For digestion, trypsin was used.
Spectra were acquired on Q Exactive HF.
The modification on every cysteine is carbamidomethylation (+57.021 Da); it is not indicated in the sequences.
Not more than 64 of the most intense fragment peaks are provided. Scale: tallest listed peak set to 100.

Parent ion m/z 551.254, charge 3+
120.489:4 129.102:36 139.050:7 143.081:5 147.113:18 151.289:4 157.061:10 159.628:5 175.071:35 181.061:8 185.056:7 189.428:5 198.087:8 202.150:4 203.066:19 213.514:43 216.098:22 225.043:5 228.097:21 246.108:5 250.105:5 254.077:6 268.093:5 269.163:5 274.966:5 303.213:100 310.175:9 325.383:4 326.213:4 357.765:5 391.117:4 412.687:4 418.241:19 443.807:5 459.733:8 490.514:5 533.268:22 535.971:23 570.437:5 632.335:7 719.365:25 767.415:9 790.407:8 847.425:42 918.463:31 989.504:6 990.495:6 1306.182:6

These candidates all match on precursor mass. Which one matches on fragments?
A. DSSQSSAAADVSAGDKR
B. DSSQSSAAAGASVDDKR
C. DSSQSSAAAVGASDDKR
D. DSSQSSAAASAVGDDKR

The answer is B, DSSQSSAAAGASVDDKR.

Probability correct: 0.99
Explained peaks: y2 303.21, y3 418.24, y4 533.27, y5 632.34, y6 719.37, y7 790.41, y8 847.43, y9 918.46, y9 2+ 459.73, y10 989.50, b2 203.07, b2-H2O 185.06, a2 175.07, internal AA 143.08, internal SQ-H2O 198.09, internal SQ 216.10, internal SSA-H2O 228.10, internal SSA 246.11